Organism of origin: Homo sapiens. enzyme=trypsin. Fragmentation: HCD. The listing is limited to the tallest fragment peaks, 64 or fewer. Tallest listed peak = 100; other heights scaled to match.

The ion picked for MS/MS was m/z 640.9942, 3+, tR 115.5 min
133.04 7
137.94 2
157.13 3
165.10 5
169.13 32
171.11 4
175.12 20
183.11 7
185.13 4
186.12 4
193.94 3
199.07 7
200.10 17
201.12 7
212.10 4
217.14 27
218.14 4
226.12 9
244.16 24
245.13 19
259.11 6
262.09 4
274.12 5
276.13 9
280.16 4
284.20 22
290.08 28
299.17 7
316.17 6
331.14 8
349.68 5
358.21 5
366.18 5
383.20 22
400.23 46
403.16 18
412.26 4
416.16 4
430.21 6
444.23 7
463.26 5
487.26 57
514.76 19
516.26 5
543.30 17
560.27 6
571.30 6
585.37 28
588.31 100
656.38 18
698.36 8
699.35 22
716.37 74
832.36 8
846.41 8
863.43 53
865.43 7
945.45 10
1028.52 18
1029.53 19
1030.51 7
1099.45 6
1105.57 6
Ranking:
1) LMAQVLC[Carbamidomethyl]ELFQTSPQR (99%)
Elemental formula: C83H137N23O25S2 | Calculated mass: 1919.9597 Da | Intensity explained: 68% | Cleavages seen: 13 of 15 | Source protein: Dual E2 ubiquitin-conjugating enzyme/E3 ubiquitin-protein ligase BIRC6 (BIRC6, Q9NR09) | Location: 3780-3795 | Taxon: Homo sapiens | Observed mass: 1919.961 Da | Residues the ladder does not order: L1-M2, P14-Q15
Peak assignments:
ion	m/z
imm C(cam)	133.04
y1	175.12
int. AQ	200.10
a2	217.14
int. PQ	226.12
b2	245.13
int. C[Carbamidomethyl]E-CO	262.09
int. LC[Carbamidomethyl]	274.12
int. FQ	276.13
int. C[Carbamidomethyl]E	290.08
int. AQV	299.17
b3	316.17
int. MAQ	331.14
y6-H2O(2+)	349.68
y3-NH3	383.20
y3	400.23
int. LC[Carbamidomethyl]E	403.16
int. AQVL	412.26
b4	444.23
y4	487.26
b5	543.30
y5	588.31
b6	656.38
y6-H2O	698.36
y6-NH3	699.35
y6	716.37
y7-NH3	846.41
y7	863.43
b8	945.45
y9	1105.57